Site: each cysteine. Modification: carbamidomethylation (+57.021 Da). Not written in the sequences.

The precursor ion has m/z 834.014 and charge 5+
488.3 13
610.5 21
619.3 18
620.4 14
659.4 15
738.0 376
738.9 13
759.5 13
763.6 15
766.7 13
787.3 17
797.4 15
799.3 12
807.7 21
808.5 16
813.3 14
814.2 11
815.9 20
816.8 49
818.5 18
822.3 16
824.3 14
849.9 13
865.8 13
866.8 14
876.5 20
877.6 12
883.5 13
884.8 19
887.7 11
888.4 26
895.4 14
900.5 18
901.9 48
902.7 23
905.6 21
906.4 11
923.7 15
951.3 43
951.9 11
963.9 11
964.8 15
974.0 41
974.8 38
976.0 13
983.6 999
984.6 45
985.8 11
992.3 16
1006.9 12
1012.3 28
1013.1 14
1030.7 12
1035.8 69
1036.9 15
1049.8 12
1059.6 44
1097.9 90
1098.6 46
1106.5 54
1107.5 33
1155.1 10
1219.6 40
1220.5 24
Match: AFEEAASGIDDIPFGVTSEADLFKEYEVESDGIVLFKK, probability 90%
Mods: none | Formula: C190H285N41O64 | Monoisotopic mass: 4165.0307 Da | Bond coverage: 3 of 37 | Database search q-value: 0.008 | Residues the ladder does not order: A1-I9, P13-K38
Peak annotations:
983.6,y(26) 3+
1097.9,y(29) 3+
1106.5,b(11)
1219.6,b(12)
1107.5,b(11) isotope
1220.5,b(12) isotope
876.5,b(9)
877.6,b(9) isotope

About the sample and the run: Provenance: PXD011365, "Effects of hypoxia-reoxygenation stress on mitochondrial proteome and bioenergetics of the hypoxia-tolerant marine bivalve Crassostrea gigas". Sample source (organism): Magallana gigas. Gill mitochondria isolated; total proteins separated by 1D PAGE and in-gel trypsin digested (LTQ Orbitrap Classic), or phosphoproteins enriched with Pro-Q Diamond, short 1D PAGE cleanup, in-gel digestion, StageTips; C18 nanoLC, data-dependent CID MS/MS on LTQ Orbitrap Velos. Conditions of this sample: material: gill mitochondria; extract: phosphoprotein-enriched mitochondrial proteins. Proteolysis was carried out with trypsin. The fragment scans are low resolution (about ±0.5 m/z).